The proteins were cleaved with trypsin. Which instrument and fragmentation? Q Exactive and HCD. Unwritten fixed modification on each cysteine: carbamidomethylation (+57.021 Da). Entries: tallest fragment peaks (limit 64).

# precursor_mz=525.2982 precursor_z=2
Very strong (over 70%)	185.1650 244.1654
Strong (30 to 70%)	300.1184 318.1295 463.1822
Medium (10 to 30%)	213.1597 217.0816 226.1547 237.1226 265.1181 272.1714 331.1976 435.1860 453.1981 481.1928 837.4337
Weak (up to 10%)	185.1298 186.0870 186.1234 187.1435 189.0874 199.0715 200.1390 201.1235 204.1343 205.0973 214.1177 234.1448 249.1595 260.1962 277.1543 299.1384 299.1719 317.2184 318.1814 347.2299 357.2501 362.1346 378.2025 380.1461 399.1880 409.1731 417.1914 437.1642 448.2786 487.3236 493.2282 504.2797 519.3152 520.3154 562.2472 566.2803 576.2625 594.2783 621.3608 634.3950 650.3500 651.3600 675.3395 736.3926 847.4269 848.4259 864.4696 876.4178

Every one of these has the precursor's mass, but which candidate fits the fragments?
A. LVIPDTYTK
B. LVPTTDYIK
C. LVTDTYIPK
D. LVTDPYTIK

C, namely LVTDTYIPK. Matching the b and y ions to the spectrum gives 2 for A, 3 for B, 7 for C and 5 for D.

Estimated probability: 0.99
What each peak is:
y2: 244.1654
y3: 357.2501
y4: 520.3154
y5: 621.3608
y6: 736.3926
y7: 837.4337
b2: 213.1597
y2-H2O: 226.1547
b6-H2O: 675.3395
a2: 185.1650
internal TDT-H2O: 300.1184
internal TDT: 318.1295
internal DTY-H2O: 362.1346
internal TYI: 378.2025
internal DTY: 380.1461
internal TDTY: 481.1928
internal DTYI: 493.2282